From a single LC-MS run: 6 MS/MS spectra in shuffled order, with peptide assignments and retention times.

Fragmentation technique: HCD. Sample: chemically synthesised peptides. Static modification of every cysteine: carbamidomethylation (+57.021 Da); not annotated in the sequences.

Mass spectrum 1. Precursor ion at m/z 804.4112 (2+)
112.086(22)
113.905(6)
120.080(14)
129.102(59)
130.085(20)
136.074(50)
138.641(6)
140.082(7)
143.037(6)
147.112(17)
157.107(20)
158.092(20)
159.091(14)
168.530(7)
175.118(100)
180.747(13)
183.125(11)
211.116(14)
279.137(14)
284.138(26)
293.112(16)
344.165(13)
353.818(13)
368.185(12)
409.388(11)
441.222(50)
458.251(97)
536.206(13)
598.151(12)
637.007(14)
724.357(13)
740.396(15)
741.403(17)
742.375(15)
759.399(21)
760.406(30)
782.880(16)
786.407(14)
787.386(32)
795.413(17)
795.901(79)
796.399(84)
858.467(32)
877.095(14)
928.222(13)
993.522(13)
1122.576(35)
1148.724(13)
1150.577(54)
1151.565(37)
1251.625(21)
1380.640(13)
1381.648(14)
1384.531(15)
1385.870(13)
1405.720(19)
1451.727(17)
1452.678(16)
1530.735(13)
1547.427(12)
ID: RAETSTLVYEPWR - very high, 98%
Fragment annotation:
mz,ion
175.118,y1
458.251,y3
796.399,precursor-NH3(2+)+i
795.901,precursor-NH3(2+)
1150.577,b10
441.222,y3-NH3
136.074,imm. Y
1122.576,a10
858.467,b8
284.138,internal-PW
112.086,imm. R-NH3
1251.625,y10
759.399,b7
158.092,y1-NH3
157.107,y1-H2O
1451.727,y12
795.413,precursor-H2O(2+)
293.112,internal-YE
742.375,b7-NH3
159.091,imm. W
211.116,b2-NH3
Recorded at 35.8 min

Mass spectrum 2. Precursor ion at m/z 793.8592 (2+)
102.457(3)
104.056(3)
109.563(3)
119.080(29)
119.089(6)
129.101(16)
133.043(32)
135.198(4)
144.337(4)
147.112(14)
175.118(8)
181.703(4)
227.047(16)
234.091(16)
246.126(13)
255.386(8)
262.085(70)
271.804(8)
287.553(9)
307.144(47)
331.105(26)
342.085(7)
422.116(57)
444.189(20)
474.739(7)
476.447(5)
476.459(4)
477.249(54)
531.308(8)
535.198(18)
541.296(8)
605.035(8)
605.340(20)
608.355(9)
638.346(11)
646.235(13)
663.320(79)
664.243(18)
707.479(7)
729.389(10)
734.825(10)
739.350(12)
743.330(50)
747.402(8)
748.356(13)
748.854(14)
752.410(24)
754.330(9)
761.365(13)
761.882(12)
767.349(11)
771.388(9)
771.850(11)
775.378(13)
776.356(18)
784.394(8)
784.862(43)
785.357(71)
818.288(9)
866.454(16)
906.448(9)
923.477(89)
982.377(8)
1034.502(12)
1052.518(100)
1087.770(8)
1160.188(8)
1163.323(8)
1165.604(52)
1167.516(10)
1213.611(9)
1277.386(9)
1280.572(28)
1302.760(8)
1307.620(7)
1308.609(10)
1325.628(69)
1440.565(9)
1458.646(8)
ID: TCCLEGNFKGLCK - very high, 99%
Fragment annotation:
mz,ion
1052.518,y9
923.477,y8
663.320,y11(2+)
785.357,precursor-H2O(2+)+i
262.085,b2
1325.628,y11
422.116,b3
477.249,y4
1165.604,y10
743.330,y12(2+)
307.144,y2
784.862,precursor-H2O(2+)
133.043,imm. C(cam)
1280.572,b11
752.410,y6
605.340,y5
535.198,b4
664.243,b5
866.454,y7
234.091,a2
129.101,y1-H2O
147.112,y1
646.235,b5-H2O
1034.502,y9-H2O
1308.609,y11-NH3
734.825,y12-NH3(2+)
818.288,b7-NH3
906.448,y8-NH3
982.377,b8
1307.620,y11-H2O
Recorded at 29.6 min

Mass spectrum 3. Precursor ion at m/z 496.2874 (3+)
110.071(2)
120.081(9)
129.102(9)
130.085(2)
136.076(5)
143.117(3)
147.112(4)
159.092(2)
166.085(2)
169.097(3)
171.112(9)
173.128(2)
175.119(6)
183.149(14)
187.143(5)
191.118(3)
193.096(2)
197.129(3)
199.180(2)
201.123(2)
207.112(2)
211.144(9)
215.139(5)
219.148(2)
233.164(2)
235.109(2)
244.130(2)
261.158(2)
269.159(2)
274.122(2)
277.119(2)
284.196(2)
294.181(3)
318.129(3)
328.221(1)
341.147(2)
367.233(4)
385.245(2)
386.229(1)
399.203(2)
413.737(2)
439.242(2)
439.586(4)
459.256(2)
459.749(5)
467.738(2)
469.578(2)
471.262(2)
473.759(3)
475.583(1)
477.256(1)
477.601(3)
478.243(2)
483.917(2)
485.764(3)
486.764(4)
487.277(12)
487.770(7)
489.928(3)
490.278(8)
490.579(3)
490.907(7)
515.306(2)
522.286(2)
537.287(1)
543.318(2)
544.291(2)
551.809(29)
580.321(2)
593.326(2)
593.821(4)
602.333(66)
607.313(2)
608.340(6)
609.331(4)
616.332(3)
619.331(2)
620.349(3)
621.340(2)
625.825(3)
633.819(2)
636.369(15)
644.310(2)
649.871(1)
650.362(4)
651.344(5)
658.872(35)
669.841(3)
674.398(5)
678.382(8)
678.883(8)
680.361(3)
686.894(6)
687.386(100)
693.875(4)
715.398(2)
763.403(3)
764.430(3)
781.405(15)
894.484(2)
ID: LGLTIAIRYSHSR - very high, 99%
Fragment annotation:
mz,ion
687.386,y12(2+)
602.333,y10(2+)
658.872,y11(2+)
551.809,y9(2+)
171.112,b2
678.883,y12-H2O(2+)+i
678.382,y12-H2O(2+)
175.119,y1
187.143,internal-LT-CO
215.139,internal-LT
136.076,imm. Y
459.749,y7(2+)
439.586,y11(3+)
593.821,y10-NH3(2+)
650.362,y11-NH3(2+)
367.233,b4-H2O
197.129,internal-LT-H2O
143.117,a2
110.071,imm. H
593.326,y10-H2O(2+)
284.196,b3
235.109,y4-NH3(2+)
385.245,b4
328.221,internal-LTI
649.871,y11-H2O(2+)
Recorded at 33.9 min

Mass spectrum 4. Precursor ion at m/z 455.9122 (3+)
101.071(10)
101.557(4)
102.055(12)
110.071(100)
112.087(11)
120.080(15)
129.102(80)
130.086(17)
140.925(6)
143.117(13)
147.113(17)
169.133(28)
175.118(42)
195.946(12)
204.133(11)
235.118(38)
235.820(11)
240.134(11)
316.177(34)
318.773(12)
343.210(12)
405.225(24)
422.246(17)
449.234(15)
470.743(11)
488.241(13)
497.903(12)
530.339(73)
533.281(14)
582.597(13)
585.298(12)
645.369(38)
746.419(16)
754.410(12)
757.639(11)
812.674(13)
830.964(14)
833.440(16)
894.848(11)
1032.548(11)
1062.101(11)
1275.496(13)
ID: HPVAQSTDGIRGK - very high, 99%
Fragment annotation:
mz,ion
110.071,imm. H
129.102,y1-H2O
530.339,y5
645.369,y6
235.118,b2
316.177,b3-H2O
405.225,b4
130.086,y1-NH3
147.113,y1
746.419,y7
833.440,y8
533.281,b5
343.210,y3-NH3
204.133,y2
1032.548,y10
112.087,imm. R-NH3
101.071,imm. Q
Recorded at 11.8 min

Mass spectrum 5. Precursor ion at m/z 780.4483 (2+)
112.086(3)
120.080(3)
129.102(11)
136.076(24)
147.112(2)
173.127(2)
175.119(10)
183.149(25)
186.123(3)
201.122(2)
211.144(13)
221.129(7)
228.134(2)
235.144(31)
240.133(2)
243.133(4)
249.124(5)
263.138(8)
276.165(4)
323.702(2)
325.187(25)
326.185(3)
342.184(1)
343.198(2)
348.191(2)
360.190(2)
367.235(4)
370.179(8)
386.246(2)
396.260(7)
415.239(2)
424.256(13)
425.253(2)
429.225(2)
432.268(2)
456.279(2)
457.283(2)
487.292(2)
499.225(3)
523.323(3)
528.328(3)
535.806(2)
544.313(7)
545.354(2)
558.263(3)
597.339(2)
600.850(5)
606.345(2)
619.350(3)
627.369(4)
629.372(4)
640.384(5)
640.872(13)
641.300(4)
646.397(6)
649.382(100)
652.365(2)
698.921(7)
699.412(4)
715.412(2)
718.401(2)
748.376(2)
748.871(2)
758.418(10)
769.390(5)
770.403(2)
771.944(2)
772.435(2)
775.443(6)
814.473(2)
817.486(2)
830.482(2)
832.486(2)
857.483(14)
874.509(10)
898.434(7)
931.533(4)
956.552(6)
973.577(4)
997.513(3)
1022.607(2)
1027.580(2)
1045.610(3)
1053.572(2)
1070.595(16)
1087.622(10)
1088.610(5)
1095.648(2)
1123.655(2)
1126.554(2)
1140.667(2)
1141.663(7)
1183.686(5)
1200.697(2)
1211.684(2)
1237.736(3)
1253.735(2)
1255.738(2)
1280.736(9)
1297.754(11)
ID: YVPINVVETLRTR - very high, 99%
Fragment annotation:
mz,ion
649.382,y11(2+)
235.144,a2
183.149,internal-PI-CO
325.187,internal-PIN
136.076,imm. Y
1070.595,y9-NH3
857.483,y7-NH3
211.144,internal-PI
640.872,y11-NH3(2+)
424.256,internal-VPIN
1297.754,y11
874.509,y7
758.418,y6-NH3
1087.622,y9
175.119,y1
1280.736,y11-NH3
263.138,b2
544.313,y9(2+)
698.921,y12(2+)
956.552,y8-NH3
646.397,y5
775.443,y6
640.384,y11-H2O(2+)
600.850,y10(2+)
1183.686,y10-NH3
629.372,y5-NH3
276.165,y2
973.577,y8
523.323,internal-PINVV
528.328,y4-NH3
112.086,imm. R-NH3
771.944,precursor-NH3(2+)
652.365,internal-PINVVE
535.806,y9-NH3(2+)
228.134,internal-IN
1200.697,y10
432.268,y3
415.239,y3-NH3
487.292,y8(2+)
360.190,b3
545.354,y4
342.184,b3-H2O
Recorded at 41.4 min

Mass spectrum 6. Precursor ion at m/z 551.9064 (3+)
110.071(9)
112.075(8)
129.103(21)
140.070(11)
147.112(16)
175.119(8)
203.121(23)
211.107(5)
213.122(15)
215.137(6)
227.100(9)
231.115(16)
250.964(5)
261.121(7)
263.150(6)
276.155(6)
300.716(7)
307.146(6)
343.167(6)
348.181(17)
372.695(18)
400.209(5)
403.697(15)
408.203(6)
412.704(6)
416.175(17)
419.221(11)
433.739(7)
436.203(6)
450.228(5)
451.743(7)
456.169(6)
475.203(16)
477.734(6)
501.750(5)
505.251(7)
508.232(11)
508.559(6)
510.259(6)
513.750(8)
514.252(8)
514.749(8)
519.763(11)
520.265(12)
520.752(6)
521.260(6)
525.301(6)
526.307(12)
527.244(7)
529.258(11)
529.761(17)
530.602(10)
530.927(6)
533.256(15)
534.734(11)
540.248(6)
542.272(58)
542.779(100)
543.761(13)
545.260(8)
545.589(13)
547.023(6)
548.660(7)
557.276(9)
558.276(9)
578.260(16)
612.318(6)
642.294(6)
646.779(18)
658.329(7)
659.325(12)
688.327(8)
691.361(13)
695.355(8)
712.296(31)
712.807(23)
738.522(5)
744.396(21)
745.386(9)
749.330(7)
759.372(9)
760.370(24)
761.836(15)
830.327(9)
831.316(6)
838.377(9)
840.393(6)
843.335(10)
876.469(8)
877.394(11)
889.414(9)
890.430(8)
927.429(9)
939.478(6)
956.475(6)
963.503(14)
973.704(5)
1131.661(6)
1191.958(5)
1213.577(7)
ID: MVMHSEDEPYKCK - very high, 99%
Fragment annotation:
mz,ion
712.296,y11(2+)
203.121,a2
129.103,y1-H2O
646.779,y10(2+)
348.181,y5(2+)
578.260,y9(2+)
475.203,y11(3+)
231.115,b2
147.112,y1
761.836,y12(2+)
403.697,y6-H2O(2+)
534.734,y8(2+)
830.327,b7
110.071,imm. H
695.355,y5
307.146,y2
412.704,y6(2+)
Recorded at 17.8 min